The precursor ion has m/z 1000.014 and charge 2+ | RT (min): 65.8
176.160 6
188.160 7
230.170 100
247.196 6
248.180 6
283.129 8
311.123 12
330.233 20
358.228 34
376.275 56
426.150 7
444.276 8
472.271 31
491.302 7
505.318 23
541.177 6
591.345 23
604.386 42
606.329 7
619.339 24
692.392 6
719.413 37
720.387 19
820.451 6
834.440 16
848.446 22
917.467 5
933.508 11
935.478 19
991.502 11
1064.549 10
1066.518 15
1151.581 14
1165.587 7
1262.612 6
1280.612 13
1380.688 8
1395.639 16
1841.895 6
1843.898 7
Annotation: 376.275 (y1), 505.318 (y2), 604.386 (y3), 719.413 (y4), 834.440 (y5), 933.508 (y6), 1064.549 (y7), 1151.581 (y8), 1380.688 (y10), 358.228 (b1), 472.271 (b2), 619.339 (b3), 720.387 (b4), 848.446 (b5), 935.478 (b6), 1066.518 (b7), 1165.587 (b8), 1280.612 (b9), 1395.639 (b10), 917.467 (b6-18), 1262.612 (b9-18), 330.233 (a1), 444.276 (a2), 591.345 (a3), 692.392 (a4), 820.451 (a5), 991.502 (precursor-17^2+), 230.170 (tag ion)
Proposed sequence: [TMT6plex]-QNFTQSMVDDVEK[TMT6plex]
Est. probability: 99%
Mods: a TMT 6/10/11-plex tag on the N-terminus and a TMT 6/10/11-plex tag on K13 | Calculated monoisotopic mass: 1998.0134 Da | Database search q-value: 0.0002 | From protein: Multidrug resistance protein homolog 65 (Mdr65, Q00748) | Protein positions: 175-187 | Protein's organism: Drosophila melanogaster | Residues whose order the peaks leave open: none

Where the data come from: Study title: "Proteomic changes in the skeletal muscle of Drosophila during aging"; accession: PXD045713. organism=Drosophila melanogaster. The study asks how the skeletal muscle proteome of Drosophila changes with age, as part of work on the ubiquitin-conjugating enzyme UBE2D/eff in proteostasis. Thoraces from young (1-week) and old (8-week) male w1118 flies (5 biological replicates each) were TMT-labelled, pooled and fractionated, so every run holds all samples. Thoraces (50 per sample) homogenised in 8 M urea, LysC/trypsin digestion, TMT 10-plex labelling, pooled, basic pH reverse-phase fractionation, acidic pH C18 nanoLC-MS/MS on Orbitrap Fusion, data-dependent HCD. Conditions of this sample: run type: fraction series; strain: w1118; material: thorax (skeletal muscle), male; mixed conditions: age 1 week and 8 weeks; fraction: 11. Enzyme: trypsin. Setup: Orbitrap Fusion, HCD.